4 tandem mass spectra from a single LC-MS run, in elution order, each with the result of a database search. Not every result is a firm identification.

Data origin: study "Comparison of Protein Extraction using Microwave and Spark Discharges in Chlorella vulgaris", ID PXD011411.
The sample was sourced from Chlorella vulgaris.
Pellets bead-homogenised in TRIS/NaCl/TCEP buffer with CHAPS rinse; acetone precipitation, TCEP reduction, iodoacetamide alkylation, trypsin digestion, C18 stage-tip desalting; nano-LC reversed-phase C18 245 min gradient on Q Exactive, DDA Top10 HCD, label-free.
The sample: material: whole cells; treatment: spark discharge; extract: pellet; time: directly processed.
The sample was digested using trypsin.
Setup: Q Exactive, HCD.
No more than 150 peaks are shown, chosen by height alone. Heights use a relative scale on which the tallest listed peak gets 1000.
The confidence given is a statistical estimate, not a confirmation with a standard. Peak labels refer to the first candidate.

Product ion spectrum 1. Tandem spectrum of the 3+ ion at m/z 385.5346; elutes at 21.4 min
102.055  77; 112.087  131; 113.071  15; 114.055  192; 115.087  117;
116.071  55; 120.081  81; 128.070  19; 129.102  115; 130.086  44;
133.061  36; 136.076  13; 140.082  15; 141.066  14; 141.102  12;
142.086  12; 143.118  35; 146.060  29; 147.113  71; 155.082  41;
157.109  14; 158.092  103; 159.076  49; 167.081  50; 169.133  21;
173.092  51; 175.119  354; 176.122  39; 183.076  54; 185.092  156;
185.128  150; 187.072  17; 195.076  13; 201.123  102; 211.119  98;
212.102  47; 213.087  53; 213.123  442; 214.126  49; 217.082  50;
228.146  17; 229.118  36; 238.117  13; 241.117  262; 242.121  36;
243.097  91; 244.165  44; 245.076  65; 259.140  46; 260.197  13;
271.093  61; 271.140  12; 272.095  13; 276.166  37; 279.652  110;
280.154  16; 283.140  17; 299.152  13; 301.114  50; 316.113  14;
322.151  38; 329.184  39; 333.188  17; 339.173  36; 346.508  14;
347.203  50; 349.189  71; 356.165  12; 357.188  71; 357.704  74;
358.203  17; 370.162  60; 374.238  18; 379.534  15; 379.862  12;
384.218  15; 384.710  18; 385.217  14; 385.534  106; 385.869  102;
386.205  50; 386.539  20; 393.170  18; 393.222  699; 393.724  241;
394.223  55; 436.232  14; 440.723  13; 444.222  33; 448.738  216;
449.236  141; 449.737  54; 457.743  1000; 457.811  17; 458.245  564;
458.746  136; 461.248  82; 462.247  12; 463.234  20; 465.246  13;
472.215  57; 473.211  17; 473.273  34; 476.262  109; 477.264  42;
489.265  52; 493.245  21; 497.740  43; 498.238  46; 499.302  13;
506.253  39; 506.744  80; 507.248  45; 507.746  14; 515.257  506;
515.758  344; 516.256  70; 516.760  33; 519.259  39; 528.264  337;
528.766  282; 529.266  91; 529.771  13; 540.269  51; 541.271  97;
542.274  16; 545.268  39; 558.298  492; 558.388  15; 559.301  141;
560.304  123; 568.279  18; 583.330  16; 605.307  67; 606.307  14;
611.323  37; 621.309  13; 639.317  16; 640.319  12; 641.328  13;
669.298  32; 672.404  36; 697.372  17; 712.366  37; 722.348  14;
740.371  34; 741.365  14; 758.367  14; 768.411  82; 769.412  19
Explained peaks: 175.119 y(1) +R, 276.166 y(2) +T, 347.203 y(3) +A, 461.248 y(4) +N, 558.298 y(5) +P, 279.652 y(5) 2+, 357.704 y(6) 2+ +R, 393.222 y(7) 2+ +A, 457.743 y(8) 2+ +E, 515.257 y(9) 2+ +D, 241.117 b(2) +[Delta:H(2)C(2)]-VD, 370.162 b(3) +E, 299.152 b(5) 2+ +AR, 157.109 y(1)-H2O, 158.092 y(1)-NH3, 259.140 y(2)-NH3, 444.222 y(4)-NH3, 541.271 y(5)-NH3, 271.140 y(5)-NH3 2+, 697.372 y(6)-NH3, 349.189 y(6)-NH3 2+, 768.411 y(7)-NH3, 448.738 y(8)-H2O 2+, 506.253 y(9)-H2O 2+, 506.744 y(9)-NH3 2+, 213.123 a(2), 379.534 precursor-H2O 3+, 379.862 precursor-NH3 3+, 385.534 precursor 3+, 155.082 AT-H2O internal, 173.092 AT internal, 212.102 PN internal, 217.082 DE-CO internal, 228.146 AR internal, 245.076 DE internal, 283.140 PNA internal, 316.113 DEA internal, 357.188 EAR internal, 472.215 DEAR internal, 102.055 immonium E, 112.087 immonium R-NH3, 176.122 y(1) isotope, 214.126 a(2) isotope, 242.121 b(2) isotope, 280.154 y(5) 2+ isotope, 358.203 y(6) 2+ isotope, 385.869 precursor 3+ isotope, 386.205 precursor 3+ 2nd isotope, 386.539 precursor 3+ 3rd isotope, 393.724 y(7) 2+ isotope, 394.223 y(7) 2+ 2nd isotope, 449.236 y(8)-H2O 2+ isotope, 449.737 y(8)-H2O 2+ 2nd isotope, 458.245 y(8) 2+ isotope, 458.746 y(8) 2+ 2nd isotope, 462.247 y(4) isotope, 507.248 y(9)-NH3 2+ isotope, 507.746 y(9)-NH3 2+ 2nd isotope, 515.758 y(9) 2+ isotope, 516.256 y(9) 2+ 2nd isotope, 516.760 y(9) 2+ 3rd isotope, 542.274 y(5)-NH3 isotope, 559.301 y(5) isotope, 769.412 y(7)-NH3 isotope
Call: [Delta:H(2)C(2)]-VDEARPNATR
Confidence: very likely, 90%
Theoretical neutral mass: 1153.5840 Da
Protein: Antifreeze protein (hiC12, Q9SLP7)
Protein positions: 95-104

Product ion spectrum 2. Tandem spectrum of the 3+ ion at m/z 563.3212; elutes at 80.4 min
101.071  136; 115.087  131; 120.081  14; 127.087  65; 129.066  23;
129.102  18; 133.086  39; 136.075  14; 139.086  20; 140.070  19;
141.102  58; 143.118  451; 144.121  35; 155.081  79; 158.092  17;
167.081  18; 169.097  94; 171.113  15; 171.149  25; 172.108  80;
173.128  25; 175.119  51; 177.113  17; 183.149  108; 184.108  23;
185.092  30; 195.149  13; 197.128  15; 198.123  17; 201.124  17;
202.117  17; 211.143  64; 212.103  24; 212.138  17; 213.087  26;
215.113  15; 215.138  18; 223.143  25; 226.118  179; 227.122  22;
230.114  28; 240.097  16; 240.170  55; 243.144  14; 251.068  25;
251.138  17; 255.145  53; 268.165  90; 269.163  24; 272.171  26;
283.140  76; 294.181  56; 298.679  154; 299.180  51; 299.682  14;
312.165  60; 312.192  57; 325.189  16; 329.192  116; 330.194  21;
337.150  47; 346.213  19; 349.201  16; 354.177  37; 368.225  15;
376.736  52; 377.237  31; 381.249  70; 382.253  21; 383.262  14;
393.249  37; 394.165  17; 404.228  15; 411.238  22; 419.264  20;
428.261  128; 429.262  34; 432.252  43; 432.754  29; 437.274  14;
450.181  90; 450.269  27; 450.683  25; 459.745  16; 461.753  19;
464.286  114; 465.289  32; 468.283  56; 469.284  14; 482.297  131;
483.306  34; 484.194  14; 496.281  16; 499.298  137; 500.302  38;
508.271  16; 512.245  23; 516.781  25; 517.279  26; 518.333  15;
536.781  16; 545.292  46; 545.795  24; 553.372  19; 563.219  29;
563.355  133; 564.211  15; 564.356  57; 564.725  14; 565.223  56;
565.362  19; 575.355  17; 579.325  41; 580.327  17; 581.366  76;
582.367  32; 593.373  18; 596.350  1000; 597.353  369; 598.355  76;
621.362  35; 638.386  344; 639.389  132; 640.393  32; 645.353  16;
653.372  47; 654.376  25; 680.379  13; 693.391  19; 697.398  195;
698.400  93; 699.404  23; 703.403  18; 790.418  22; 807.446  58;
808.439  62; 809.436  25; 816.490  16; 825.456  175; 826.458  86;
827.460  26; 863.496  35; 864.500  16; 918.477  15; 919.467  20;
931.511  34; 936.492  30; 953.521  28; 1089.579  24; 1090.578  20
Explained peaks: 175.119 y(1) +R, 272.171 y(2) +P, 329.192 y(3) +G, 428.261 y(4) +V, 499.298 y(5) +A, 596.350 y(6) +P, 298.679 y(6) 2+, 697.398 y(7) +T, 349.201 y(7) 2+, 825.456 y(8) +Q, 953.521 y(9) +Q, 171.113 b(1) +[Carbamidomethyl]-L, 268.165 b(2) +P, 381.249 b(3) +I, 482.297 b(4) +T, 581.366 b(5) +V, 638.386 b(6) +G, 863.496 b(8) +PQ, 158.092 y(1)-NH3, 255.145 y(2)-NH3, 312.165 y(3)-NH3, 411.238 y(4)-NH3, 579.325 y(6)-NH3, 807.446 y(8)-H2O, 404.228 y(8)-H2O 2+, 936.492 y(9)-NH3, 516.781 y(10)-H2O 2+, 517.279 y(10)-NH3 2+, 1089.579 y(11)-H2O, 545.292 y(11)-H2O 2+, 645.353 y(13)-H2O 2+, 464.286 b(4)-H2O, 143.118 a(1), 240.170 a(2), 553.372 a(5), 127.087 GP-CO internal, 141.102 PA-CO internal, 155.081 GP internal, 169.097 PA internal, 173.128 TV-CO internal, 183.149 PI-CO internal, 197.128 IT-H2O internal, 198.123 PQ-CO internal, 201.124 TV internal, 202.117 QT-CO internal, 211.143 PI internal, 212.103 QT-H2O internal, 215.138 IT internal, 226.118 PQ internal, 230.114 QT internal, 283.140 GPQ internal, 294.181 PIT-H2O internal, 312.192 PIT internal, 325.189 PAVG internal, 354.177 PQQ internal, 468.283 PITVG internal, 101.071 immonium Q, 144.121 a(1) isotope, 227.122 PQ internal isotope, 299.180 y(6) 2+ isotope, 299.682 y(6) 2+ 2nd isotope, 330.194 y(3) isotope, 382.253 b(3) isotope, 429.262 y(4) isotope, 465.289 b(4)-H2O isotope, 469.284 PITVG internal isotope, 500.302 y(5) isotope, 545.795 y(11)-H2O 2+ isotope, 580.327 y(6)-NH3 isotope, 582.367 b(5) isotope, 597.353 y(6) isotope, 598.355 y(6) 2nd isotope, 639.389 b(6) isotope, 640.393 b(6) 2nd isotope, 698.400 y(7) isotope, 699.404 y(7) 2nd isotope, 826.458 y(8) isotope, 827.460 y(8) 2nd isotope, 864.500 b(8) isotope, 1090.578 y(11)-H2O isotope
Call: [Carbamidomethyl]-LPITVGPQQTPAVGPR
Confidence: likely, 70%

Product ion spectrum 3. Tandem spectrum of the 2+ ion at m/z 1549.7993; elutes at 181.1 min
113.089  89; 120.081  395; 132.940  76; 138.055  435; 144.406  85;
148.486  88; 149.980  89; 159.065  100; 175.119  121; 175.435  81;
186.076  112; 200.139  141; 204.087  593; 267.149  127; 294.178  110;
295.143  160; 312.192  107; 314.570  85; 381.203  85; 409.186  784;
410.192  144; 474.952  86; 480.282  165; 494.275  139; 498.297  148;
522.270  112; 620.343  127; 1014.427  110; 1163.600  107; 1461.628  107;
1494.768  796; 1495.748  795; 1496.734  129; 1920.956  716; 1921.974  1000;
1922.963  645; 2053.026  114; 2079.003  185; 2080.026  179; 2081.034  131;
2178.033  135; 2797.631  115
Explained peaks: 175.119 y(1) +R, 1163.600 y(10), 1494.768 y(13) +PYA, 1920.956 y(17), 2079.003 y(19) +SA, 295.143 b(2) +FF, 409.186 b(3) +N, 522.270 b(4) +I, 267.149 a(2), 494.275 a(4), 294.178 PLT-H2O internal, 312.192 PLT internal, 120.081 immonium F, 410.192 b(3) isotope, 1921.974 y(17) isotope, 1922.963 y(17) 2nd isotope
Call: FFNIPLTSVSAPETVPYAFLENLGVTDR as its M+1 isotope
Confidence: very likely, 90%
Theoretical neutral mass: 3096.5808 Da
Protein: Uncharacterized protein (D9Q98_000265, A0A9D4TXW2)
Protein positions: 114-141

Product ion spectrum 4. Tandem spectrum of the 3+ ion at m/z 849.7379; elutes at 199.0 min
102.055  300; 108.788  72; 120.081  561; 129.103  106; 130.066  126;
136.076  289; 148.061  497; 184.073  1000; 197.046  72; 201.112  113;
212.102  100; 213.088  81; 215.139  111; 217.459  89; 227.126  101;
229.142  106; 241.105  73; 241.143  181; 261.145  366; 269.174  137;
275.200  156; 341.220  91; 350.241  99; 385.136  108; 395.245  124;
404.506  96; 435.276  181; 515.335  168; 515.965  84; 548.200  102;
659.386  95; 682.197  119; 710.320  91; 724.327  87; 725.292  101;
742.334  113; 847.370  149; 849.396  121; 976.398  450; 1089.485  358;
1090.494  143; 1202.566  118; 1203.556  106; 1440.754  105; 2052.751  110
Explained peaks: 148.061 y(1) +E, 261.145 y(2) +I, 213.088 b(2) +DP, 385.136 b(4) +DG, 548.200 b(5) +Y, 847.370 b(7) +WI, 976.398 b(8) +E, 1089.485 b(9) +I, 1202.566 b(10) +L, 341.220 ILN internal, 102.055 immonium E, 136.076 immonium Y, 1090.494 b(9) isotope
Call: DPDGYWIEILNPNNSSELVEIE as its M+1 isotope
Confidence: very likely, 85%
Theoretical neutral mass: 2545.1860 Da
Protein: Lactoylglutathione lyase (D9Q98_007354, A0A9D4YVI4)
Protein positions: 160-181